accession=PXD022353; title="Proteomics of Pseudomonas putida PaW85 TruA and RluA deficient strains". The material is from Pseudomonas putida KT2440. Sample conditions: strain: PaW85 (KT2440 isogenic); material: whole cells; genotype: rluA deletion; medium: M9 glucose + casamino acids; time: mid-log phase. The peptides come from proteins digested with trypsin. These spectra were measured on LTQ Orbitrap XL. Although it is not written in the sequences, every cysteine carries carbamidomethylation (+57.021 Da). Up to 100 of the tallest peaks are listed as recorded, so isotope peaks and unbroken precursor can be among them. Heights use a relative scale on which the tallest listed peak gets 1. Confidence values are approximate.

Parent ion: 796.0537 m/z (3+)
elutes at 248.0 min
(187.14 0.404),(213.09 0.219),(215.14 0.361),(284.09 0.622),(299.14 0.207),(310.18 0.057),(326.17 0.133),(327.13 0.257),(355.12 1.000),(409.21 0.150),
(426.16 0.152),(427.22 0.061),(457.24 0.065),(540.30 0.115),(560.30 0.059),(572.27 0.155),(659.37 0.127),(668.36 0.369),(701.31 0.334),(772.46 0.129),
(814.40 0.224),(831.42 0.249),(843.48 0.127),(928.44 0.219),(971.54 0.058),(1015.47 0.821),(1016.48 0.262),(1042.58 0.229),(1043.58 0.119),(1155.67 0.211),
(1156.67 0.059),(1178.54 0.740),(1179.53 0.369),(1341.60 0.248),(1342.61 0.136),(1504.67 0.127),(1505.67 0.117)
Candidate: LTPDLTLQYYYSNLEDFYK
ID confidence: almost certain
Modified residues: none
Calculated mass: 2385.1416 Da
Mass error: -1.0 ppm
Share of listed intensity explained: 57%
Bond coverage: 13 of 18
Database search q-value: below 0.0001
From protein: Outer-membrane porin E (oprE, Q88R99)
Position in protein: 207-225
Interpreted peaks:
a2: 187.14
internal PD: 213.09
b2: 215.14
y2: 310.18
internal PDL: 326.17
b4-18: 409.21
b4: 427.22
y3: 457.24
b5: 540.30
y4: 572.27
internal PDLTLQ: 668.36
y5: 701.31
y6: 814.40
y7: 928.44
y8: 1015.47
y8 M+1: 1016.48
y9: 1178.54
y10: 1341.60
y10 M+1: 1342.61
y11: 1504.67
y11 M+1: 1505.67